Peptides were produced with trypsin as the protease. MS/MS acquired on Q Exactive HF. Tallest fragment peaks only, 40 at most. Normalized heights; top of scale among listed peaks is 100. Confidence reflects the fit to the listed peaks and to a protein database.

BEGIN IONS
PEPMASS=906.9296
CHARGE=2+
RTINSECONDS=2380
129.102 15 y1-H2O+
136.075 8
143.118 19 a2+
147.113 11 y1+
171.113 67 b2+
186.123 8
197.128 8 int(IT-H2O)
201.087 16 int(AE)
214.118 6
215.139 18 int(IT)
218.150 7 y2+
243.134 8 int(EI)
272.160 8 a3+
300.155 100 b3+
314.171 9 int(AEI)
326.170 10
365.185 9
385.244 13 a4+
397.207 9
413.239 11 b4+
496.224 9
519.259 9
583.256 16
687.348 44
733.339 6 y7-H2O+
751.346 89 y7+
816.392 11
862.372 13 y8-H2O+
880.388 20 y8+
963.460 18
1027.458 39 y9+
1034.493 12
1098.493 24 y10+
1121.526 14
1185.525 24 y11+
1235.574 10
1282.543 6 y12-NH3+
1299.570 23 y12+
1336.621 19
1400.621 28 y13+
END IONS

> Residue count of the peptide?
It has 17 residues.

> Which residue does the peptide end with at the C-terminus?
The residue is lysine (K).

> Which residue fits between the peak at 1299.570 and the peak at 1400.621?
The residue matching the gap of 101.051 is threonine (T), residue mass 101.048.

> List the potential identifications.
VAEITNSAFEPSSMMAK
Certainty: very strong

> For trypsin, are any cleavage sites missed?
None present.

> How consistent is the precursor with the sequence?
We calculate m/z 906.9290, so the error is +0.7 ppm.